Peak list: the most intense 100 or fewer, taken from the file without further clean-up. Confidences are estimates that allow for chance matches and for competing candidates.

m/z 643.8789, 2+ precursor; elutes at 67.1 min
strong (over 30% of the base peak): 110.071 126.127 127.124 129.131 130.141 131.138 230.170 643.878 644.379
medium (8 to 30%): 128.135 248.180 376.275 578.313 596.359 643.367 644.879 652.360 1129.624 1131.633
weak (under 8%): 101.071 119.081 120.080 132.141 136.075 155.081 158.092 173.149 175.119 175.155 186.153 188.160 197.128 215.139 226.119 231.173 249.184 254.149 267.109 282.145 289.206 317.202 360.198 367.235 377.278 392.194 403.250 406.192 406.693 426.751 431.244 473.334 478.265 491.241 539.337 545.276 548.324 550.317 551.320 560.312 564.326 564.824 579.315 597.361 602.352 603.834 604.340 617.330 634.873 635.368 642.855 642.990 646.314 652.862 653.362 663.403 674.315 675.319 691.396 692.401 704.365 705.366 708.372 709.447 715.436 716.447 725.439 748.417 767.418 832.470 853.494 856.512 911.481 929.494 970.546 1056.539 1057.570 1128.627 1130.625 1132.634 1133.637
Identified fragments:
* 376.28 = y1
* 539.34 = y2
* 596.36 = y3
* 709.45 = y4
* 856.51 = y5
* 970.55 = y6
* 317.20 = b1
* 431.24 = b2
* 578.31 = b3
* 691.40 = b4
* 748.42 = b5
* 911.48 = b6
* 289.21 = a1
* 403.25 = a2
* 550.32 = a3
* 663.40 = a4
* 634.87 = parent-H2O^2
* 635.37 = parent-NH3^2
* 643.88 = parent^2
* 120.08 = imm. F
* 136.08 = imm. Y
* 230.17 = tag ion
* 126.13 = reporter ion
* 127.12 = reporter ion
* 128.14 = reporter ion
* 129.13 = reporter ion
* 130.14 = reporter ion
* 131.14 = reporter ion
* 132.14 = reporter ion iso1
* 231.17 = tag ion iso1
* 377.28 = y1 iso1
* 551.32 = a3 iso1
* 579.32 = b3 iso1
* 597.36 = y3 iso1
* 644.38 = parent^2 iso1
* 644.88 = parent^2 iso2
* 692.40 = b4 iso1
Match: [TMT6plex]-SNFIGYK[TMT6plex]
Match probability: 99%
PTMs: a TMT 6/10/11-plex tag on the N-terminus and a TMT 6/10/11-plex tag on K7 | Elemental formula: C55[13C]8H97N11[15N]2O15 | Calculated monoisotopic mass: 1285.7436 Da | Backbone bonds with an ion: 6 of 6 | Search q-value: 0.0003 | Protein match: Complement component 5 (C5, A0A0F6QMJ3) | Location: 235-241 | Protein's organism: Bos taurus | Stretches of unproven order: none

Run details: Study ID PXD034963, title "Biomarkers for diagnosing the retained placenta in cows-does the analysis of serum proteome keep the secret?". This one is from Bos taurus. Conditions of this sample: material: serum; time: 12-24 h after calving; mixed groups: retained placenta and physiologic puerperium samples plus pooled internal standard. Enzymatic digestion was performed using trypsin. Note that the instrument was Q Exactive.